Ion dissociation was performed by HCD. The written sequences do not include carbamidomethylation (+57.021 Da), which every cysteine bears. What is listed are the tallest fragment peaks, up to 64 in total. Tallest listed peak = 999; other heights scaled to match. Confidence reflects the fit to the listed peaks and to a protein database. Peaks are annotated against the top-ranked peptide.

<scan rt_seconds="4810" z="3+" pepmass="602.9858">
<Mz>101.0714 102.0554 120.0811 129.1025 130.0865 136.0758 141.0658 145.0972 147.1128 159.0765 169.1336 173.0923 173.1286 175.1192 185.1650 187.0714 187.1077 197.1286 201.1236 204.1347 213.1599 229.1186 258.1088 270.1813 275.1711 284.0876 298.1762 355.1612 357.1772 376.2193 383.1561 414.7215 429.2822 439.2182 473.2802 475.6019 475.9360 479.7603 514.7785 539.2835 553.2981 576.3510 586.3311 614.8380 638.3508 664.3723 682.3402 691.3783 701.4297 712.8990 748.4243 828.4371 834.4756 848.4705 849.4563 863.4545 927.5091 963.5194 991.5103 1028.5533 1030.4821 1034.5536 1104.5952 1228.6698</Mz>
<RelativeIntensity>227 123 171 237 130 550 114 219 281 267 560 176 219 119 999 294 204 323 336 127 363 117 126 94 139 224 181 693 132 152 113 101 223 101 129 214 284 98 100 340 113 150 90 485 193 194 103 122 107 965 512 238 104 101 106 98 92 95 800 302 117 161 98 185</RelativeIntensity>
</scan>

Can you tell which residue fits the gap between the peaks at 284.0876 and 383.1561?
The residue mass of valine (V) is 99.0684, which matches the gap of 99.0685.

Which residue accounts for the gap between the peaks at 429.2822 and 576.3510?
Here the gap is 147.0688, a match for phenylalanine (F) with its residue mass of 147.0684.

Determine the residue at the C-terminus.
Residue: lysine (K).

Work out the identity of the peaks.
147.1128: y1
429.2822: y4
576.3510: y5
691.3783: y6
828.4371: y7
414.7215: y7²⁺
927.5091: y8
1028.5533: y9
514.7785: y9²⁺
1228.6698: y11
614.8380: y11²⁺
664.3723: y12²⁺
712.8990: y13²⁺
284.0876: b3
383.1561: b4
129.1025: y1-H2O
130.0865: y1-NH3
141.0658: a2
355.1612: a4
298.1762: internal-PVT
101.0714: immonium Q
120.0811: immonium F

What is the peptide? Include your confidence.
(pyro)-QGDVPVTVTVHDFPGKK
Confidence in the match: very strong, 99%

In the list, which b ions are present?
b3 and b4.

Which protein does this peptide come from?
Complement C3 (C3, P01024), residues 50 to 66.

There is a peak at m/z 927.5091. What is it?
m/z 927.5091 = y8; the last 8 residues (VHDFPGKK), charge 1+.

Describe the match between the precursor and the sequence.
The mass error is +2.4 ppm, as the calculated m/z is 602.9843.